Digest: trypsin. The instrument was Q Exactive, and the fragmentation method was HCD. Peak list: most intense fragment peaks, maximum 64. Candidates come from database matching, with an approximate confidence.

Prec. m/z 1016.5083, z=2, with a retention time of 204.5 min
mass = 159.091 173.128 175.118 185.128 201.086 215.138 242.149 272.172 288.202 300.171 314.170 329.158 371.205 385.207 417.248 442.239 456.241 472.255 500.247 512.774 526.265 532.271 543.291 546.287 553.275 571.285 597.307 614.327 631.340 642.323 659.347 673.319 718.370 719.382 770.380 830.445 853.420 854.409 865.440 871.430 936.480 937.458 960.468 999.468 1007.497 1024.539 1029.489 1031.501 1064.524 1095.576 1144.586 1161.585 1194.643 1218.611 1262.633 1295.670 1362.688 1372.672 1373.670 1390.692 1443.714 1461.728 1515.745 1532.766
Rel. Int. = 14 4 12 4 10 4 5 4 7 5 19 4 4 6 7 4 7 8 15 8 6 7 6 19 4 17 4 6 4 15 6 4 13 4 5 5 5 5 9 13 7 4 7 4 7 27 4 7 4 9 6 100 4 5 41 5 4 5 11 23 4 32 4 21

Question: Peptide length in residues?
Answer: A total of 18 residues.

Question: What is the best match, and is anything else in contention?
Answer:
* AELWAAQTPQAFSVDELR, probability 0.99

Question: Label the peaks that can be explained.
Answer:
Imm-W: 159.091
y1: 175.118
b2: 201.086
internal-LW-CO: 272.172
y2: 288.202
internal-LW: 300.171
b3: 314.170
internal-WAA: 329.158
internal-LWA: 371.205
y3: 417.248
a4: 472.255
b4: 500.247
y4: 532.271
a5: 543.291
b5-H2O: 553.275
b5: 571.285
a6: 614.327
y5: 631.340
b6: 642.323
y6: 718.370
b7: 770.380
b8-H2O: 853.420
b8-NH3: 854.409
y7: 865.440
b8: 871.430
y8: 936.480
p-H2O 2+: 1007.497
y9: 1064.524
y10: 1161.585
y11: 1262.633
y12-H2O: 1372.672
y12-NH3: 1373.670
y12: 1390.692
y13-H2O: 1443.714
y13: 1461.728
y14-NH3: 1515.745
y14: 1532.766

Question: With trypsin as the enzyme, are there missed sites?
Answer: Missed cleavages: none.

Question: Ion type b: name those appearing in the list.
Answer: b2, b3, b4, b5, b6, b7 and b8.

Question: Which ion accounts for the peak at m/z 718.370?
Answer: Peak m/z 718.370 -> y6: the last 6 residues (SVDELR), charge 1+.